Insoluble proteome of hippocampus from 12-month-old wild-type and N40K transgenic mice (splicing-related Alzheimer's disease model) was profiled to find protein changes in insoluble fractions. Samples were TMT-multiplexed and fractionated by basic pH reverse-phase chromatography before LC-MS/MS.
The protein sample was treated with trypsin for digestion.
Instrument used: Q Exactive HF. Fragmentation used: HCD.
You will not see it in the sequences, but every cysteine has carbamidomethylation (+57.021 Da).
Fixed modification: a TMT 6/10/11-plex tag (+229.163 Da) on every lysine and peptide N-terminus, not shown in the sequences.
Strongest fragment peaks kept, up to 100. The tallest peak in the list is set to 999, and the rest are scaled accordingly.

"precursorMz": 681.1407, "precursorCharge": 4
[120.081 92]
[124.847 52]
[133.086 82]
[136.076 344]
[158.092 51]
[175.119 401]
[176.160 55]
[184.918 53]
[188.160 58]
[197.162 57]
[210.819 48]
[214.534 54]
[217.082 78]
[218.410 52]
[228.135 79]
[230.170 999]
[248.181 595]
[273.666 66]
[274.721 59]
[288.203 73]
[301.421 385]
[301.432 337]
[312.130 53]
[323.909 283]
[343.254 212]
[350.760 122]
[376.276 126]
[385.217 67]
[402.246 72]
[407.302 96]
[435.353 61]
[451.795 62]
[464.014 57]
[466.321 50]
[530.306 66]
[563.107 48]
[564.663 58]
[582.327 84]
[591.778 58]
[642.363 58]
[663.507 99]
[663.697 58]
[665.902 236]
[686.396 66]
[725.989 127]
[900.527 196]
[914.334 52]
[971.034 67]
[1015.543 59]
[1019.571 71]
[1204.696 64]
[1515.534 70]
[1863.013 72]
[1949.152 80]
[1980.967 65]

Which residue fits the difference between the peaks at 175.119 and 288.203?
A gap of 113.084 fits leucine or isoleucine (L/I), residue mass 113.084.

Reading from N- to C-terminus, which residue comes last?
It is arginine (R).

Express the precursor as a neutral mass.
Using (m/z − 1.00728) × 4, the mass is 2720.534 Da.

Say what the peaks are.
imm. Y at 136.076 | y1-NH3 at 158.092 | y1 at 175.119 | intact tag at 230.170 | y2 at 288.203 | b2 2+ at 350.760 | y3-NH3 at 385.217 | y3 at 402.246 | b3 2+ at 407.302 | y4 at 530.306 | b8 2+ at 665.902 | y6 at 686.396 | y8 at 900.527

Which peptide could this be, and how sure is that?
1) KLLVSSEDYGRDLTGVQNLR, high, 98%